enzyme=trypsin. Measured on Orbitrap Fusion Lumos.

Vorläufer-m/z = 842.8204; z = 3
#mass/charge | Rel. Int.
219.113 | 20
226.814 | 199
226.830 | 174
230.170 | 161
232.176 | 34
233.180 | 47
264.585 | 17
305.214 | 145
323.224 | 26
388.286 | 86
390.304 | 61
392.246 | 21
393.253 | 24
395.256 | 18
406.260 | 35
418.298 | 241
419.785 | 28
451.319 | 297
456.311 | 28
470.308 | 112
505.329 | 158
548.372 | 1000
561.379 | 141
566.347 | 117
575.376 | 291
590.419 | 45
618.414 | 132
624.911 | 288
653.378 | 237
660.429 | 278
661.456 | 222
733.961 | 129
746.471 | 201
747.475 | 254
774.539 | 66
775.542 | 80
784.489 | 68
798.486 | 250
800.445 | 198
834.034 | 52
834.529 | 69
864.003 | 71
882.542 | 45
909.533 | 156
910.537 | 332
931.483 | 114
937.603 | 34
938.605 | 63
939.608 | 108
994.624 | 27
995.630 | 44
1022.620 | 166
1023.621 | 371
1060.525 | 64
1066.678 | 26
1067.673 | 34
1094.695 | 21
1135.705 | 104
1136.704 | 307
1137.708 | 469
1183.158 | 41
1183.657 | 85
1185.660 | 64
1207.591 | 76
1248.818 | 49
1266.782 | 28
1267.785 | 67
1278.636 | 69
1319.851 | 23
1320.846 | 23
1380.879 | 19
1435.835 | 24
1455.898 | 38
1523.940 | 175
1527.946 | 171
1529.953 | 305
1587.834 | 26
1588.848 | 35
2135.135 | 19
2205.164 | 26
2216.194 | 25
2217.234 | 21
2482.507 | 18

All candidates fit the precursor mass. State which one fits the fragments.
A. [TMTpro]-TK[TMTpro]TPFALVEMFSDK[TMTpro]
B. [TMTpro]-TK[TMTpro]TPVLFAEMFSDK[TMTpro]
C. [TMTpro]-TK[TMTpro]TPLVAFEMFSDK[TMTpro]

C.

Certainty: confident, 99%
Interpreted peaks: 305.214 tag ion, 406.260 b1, 419.785 b2^2+, 451.319 y1, 470.308 b3^2+, 566.347 y2, 575.376 b5^2+, 624.911 b6^2+, 653.378 y3, 660.429 b7^2+, 733.961 b8^2+, 798.486 b9^2+, 800.445 y4, 864.003 b10^2+, 931.483 y5, 939.608 b3, 1060.525 y6, 1207.591 y7, 1248.818 b6, 1278.636 y8, 1319.851 b7, 1320.846 b7 iso1, 1587.834 y11, 1588.848 y11 iso1